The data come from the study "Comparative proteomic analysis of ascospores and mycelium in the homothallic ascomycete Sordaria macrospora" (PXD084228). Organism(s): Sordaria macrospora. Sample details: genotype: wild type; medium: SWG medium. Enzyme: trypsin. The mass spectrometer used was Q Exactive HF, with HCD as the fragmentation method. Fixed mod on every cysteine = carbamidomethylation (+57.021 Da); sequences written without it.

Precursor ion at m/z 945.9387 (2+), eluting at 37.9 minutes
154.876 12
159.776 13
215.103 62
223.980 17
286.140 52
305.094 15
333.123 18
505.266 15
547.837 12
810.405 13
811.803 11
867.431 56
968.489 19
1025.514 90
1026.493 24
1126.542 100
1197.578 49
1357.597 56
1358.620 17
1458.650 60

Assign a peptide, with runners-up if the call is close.
VDAFTCATGTGGTFAGTTR
Assignment confidence: 99%

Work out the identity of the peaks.
y5 = 505.266; y8 = 810.405; y9 = 867.431; y10 = 968.489; y11 = 1025.514; y12 = 1126.542; y13 = 1197.578; y14 = 1357.597; y15 = 1458.650; b2 = 215.103; b3 = 286.140; internal TCA = 333.123

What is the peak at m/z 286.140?
m/z 286.140 is due to b3, that is, the first 3 residues (VDA), charge 1+.